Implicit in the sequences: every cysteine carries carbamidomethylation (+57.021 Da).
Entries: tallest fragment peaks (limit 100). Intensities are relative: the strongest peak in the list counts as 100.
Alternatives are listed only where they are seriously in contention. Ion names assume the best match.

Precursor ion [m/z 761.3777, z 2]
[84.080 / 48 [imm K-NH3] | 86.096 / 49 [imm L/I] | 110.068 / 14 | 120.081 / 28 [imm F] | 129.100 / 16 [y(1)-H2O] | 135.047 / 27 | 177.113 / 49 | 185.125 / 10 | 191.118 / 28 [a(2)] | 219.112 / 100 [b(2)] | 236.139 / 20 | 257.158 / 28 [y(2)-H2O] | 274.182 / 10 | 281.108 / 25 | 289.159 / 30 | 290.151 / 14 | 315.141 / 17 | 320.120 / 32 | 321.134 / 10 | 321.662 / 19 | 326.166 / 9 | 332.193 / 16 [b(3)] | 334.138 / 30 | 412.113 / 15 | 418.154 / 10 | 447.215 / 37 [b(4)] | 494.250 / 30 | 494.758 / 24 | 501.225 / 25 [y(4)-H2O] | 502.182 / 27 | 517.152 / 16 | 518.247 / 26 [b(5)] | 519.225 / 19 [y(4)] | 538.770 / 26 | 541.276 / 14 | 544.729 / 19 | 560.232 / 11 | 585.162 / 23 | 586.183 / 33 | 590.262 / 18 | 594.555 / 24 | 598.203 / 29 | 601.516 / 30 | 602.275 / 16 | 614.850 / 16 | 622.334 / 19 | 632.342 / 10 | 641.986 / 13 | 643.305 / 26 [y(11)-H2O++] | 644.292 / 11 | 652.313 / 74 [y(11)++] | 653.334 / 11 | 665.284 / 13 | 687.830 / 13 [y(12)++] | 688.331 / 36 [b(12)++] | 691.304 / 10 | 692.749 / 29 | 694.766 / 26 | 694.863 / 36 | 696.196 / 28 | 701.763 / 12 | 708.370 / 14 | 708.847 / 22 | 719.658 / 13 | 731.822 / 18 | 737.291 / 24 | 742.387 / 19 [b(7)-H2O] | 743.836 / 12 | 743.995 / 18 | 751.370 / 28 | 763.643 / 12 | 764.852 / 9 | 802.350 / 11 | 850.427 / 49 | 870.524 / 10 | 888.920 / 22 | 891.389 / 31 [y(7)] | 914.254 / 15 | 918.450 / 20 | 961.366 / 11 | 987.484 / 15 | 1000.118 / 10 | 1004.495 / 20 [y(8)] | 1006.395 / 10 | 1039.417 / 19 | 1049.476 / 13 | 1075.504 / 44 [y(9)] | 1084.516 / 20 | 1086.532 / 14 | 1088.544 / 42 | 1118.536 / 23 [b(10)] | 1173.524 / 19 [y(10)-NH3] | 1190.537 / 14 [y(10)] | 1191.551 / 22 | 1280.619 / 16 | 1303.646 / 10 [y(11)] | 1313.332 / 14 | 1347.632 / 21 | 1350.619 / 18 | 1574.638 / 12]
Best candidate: FALDALEDKDEQK 0.99
Modified residues: none
Chemical formula: C66H104N16O25
Monoisotopic mass: 1520.7359 Da
Precursor error: +3.3 ppm
Explained intensity: 34%
Cleavages seen: 9 of 12
Protein match: Phosphate-specific transport system accessory protein PhoU (phoU2, I3R763)
Residues: 30-42
Taxon: Haloferax mediterranei
Neutral mass: 1520.741 Da
Residues the ladder does not order: E7-K9, E11-Q12

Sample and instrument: This one is from Haloferax mediterranei ATCC 33500. The sample: strain: R-4 (ATCC 33500); material: membrane fraction (detergent micelles); genotype: wild type; treatment: anaerobic with 50 mM nitrate (denitrifying); time: 6 days anaerobic incubation; medium: 20% salt water with 0.5% yeast extract; extract: Triton X-100 solubilised membrane proteins; method: reversed-phase peptide LC, positive ESI QTOF, Auto MS/MS. Cleaved with trypsin. Method used for fragmentation: CID.